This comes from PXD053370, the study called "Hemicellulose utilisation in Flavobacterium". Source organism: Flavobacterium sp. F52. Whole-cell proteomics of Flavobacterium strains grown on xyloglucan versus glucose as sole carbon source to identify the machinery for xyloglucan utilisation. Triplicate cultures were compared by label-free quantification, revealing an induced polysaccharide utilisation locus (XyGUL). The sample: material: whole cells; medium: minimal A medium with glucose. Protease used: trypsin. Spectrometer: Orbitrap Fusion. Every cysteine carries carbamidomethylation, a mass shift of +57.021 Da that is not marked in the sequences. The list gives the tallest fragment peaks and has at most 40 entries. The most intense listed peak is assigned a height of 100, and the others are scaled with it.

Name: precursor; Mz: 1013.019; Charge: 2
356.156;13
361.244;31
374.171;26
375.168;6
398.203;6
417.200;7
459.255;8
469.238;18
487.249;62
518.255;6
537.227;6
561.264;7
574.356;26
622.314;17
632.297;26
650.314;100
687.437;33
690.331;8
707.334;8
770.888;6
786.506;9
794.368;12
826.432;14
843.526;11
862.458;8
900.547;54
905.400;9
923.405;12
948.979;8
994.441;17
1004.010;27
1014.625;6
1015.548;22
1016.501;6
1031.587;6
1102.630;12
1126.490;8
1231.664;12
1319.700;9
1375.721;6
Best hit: GASSALYGSEAMGGVINVITK
Estimated confidence: 99%
PTMs: none; Share of listed intensity explained: 84%; Bonds covered: 14 of 20; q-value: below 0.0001; Order taken from the database: G1-A2, S3-A5, N17-V18, I19-K21
Labelled peaks:
  361.244 y3
  574.356 y5
  687.437 y6
  786.506 y7
  843.526 y8
  900.547 y9
  1031.587 y10
  1102.630 y11
  1231.664 y12
  1375.721 y14
  826.432 y16^2
  948.979 y19^2
  374.171 b5
  487.249 b6
  650.314 b7
  707.334 b8
  794.368 b9
  923.405 b10
  994.441 b11
  356.156 b5-18
  469.238 b6-18
  632.297 b7-18
  905.400 b10-18
  459.255 a6
  622.314 a7
  1004.010 precursor-18^2